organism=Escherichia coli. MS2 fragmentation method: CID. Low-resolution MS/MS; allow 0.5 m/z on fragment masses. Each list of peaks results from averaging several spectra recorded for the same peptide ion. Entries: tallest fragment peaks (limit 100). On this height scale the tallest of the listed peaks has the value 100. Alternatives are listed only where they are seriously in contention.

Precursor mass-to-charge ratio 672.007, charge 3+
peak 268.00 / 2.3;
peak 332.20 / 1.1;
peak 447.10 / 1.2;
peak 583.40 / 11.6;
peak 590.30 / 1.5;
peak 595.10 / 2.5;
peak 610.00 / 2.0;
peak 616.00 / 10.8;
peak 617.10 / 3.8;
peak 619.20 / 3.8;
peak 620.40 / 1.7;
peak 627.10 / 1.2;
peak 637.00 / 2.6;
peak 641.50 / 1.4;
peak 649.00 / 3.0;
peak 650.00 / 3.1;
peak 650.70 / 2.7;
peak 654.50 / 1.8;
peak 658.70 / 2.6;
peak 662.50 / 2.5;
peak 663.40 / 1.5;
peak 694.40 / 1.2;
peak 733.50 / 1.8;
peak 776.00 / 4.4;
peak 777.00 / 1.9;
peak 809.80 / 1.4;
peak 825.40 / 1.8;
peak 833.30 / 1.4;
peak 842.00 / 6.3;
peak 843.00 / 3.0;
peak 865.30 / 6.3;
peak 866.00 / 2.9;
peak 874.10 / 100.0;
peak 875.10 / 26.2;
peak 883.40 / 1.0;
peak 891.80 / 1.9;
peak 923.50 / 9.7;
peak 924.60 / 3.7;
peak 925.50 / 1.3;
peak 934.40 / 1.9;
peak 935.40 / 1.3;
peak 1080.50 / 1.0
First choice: APVPVYAHVSM[Oxidation]INGDDGKK (99%)
PTMs: oxidation on M11
Elemental formula: C88H140N24O28S
Share of listed intensity explained: 60%
Cleavages seen: 5 of 18
Protein: Glutamate--tRNA ligase (gltX, P04805)
Position in protein: 219-237
Protein's organism: Escherichia coli
Ions assigned: 268.00 = b3 | 583.40 = y16^3+ | 616.00 = y17^3+ | 619.20 = y6 | 658.70 = y12^2+ | 842.00 = b16^2+ | 874.10 = y16^2+ | 923.50 = y17^2+